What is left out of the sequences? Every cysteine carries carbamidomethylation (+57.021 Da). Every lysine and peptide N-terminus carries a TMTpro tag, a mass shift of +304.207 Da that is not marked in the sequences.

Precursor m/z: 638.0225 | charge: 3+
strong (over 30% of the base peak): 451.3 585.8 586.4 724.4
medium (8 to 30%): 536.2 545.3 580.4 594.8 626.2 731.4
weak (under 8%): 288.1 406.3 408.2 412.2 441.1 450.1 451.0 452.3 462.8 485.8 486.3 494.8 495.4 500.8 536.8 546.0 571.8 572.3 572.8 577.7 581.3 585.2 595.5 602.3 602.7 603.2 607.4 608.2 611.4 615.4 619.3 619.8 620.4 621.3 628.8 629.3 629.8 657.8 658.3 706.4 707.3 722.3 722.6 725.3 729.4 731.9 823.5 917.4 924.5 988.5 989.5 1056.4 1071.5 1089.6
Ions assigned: 406.3 (b1), 451.3 (y1), 452.3 (y1+i), 485.8 (b7-H2O²⁺), 494.8 (b7²⁺), 536.2 (b8-H2O²⁺), 545.3 (b8²⁺), 580.4 (y2), 581.3 (y2+i), 585.8 (b9-H2O²⁺), 594.8 (b9²⁺), 619.3 (y3-H2O), 620.4 (y3-NH3), 621.3 (y3-NH3+i), 706.4 (y4-H2O), 707.3 (y4-H2O+i), 724.4 (y4), 725.3 (y4+i), 729.4 (b4), 731.4 (b12²⁺), 823.5 (y5), 924.5 (y6), 988.5 (b7), 989.5 (b7+i)
Best hit: TPPETSATVSGEK
Posterior probability: 99%
Next best: nothing close
Monoisotopic mass: 1911.0446 Da | Explained intensity: 69% | Bonds covered: 7 of 12 | Protein match: Glycosyl hydrolase (KY5_7052c, A0A291QJS6) | Organism: Streptomyces formicae | Neutral mass: 1911.046 Da

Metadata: Organism(s): Streptomyces formicae. Recorded for this sample: material: whole-cell biomass; medium: SFM agar; time: 5 days growth. The digest was prepared with trypsin. MS2 spectra: CID, acquired on Orbitrap Eclipse. Fragment masses are of low resolution, good to about 0.5 m/z.